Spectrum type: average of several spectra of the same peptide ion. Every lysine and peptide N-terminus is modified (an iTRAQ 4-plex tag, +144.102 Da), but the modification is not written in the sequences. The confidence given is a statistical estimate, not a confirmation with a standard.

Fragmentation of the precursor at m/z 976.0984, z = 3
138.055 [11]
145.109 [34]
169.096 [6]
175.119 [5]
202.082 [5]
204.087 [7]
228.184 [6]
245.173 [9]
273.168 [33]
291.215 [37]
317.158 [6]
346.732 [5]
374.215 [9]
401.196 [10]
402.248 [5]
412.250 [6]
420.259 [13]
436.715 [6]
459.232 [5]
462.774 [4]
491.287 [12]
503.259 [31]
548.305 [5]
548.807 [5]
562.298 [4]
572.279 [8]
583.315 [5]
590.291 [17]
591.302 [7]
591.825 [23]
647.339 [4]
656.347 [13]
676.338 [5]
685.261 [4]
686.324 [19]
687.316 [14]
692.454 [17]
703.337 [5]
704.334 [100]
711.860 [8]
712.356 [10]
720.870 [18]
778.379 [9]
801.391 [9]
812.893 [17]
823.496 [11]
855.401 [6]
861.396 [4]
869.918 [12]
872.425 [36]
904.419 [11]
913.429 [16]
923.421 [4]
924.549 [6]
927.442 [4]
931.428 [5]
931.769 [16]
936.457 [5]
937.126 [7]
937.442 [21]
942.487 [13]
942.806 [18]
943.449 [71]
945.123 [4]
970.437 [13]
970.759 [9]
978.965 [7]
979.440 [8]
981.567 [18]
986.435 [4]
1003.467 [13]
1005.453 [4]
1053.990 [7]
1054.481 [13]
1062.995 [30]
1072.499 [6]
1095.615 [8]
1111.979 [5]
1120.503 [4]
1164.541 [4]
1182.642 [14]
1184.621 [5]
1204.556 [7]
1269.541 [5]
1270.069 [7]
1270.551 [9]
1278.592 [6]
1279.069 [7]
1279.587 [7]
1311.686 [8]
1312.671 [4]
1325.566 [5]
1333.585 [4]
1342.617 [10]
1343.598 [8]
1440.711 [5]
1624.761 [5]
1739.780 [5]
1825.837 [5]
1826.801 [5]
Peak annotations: y1 +K 291.215, y2 +E 420.259, y3 +K 692.454, y3++ 346.732, y4 +M 823.496, y4++ 412.250, y5 +T 924.549, y5++ 462.774, y6 +G 981.567, y6++ 491.287, y7 +N 1095.615, y7++ 548.305, y8 +S 1182.642, y8++ 591.825, y9 +E 1311.686, y9++ 656.347, y10++ +E 720.870, y11++ +D 778.379, y17++ 1111.979, b1 +Q 273.168, b2 +T 374.215, b3 +E 503.259, b4 +S 590.291, b5 +N 704.334, b6 +P 801.391, b7 +A 872.425, b8 +M 1003.467, y2-H2O 402.248, y8-NH3++ 583.315, y9-H2O++ 647.339, y10-H2O++ 711.860, y10-NH3++ 712.356, y12-H3PO4 1624.761, y12-H3PO4++ 812.893, y13-H3PO4++ 869.918, y14-H3PO4 1825.837, y14-H3PO4++ 913.429, y17-H3PO4++ 1062.995, b4-H2O 572.279, b5-H2O 686.324, b5-NH3 687.316, b7-NH3 855.401, b8-NH3 986.435, a1 245.173, a4 562.298, a5 676.338, precursor-H3PO4+++ 943.449, internal-PA 169.096, internal-SN 202.082, intact tag 145.109, y7++ M+1 548.807, b4 M+1 591.302, y9 M+1 1312.671
Proposed sequence: QTESNPAMSNS(ph)DEESNGTMKEK (confidence 0.90) / QTESNPAMS(ph)NSDEESNGTMKEK (confidence 0.10)
Elemental formula: C105[13C]9H189N31[15N]3O49PS2 | Theoretical neutral mass: 2925.2735 Da | Backbone bonds with an ion: 19 of 21 | From protein: Transcriptional regulator ATRX (Atrx, Q61687) | Protein's organism: Mus musculus

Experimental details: Sample organism: Mus musculus. Precursors were fragmented using HCD.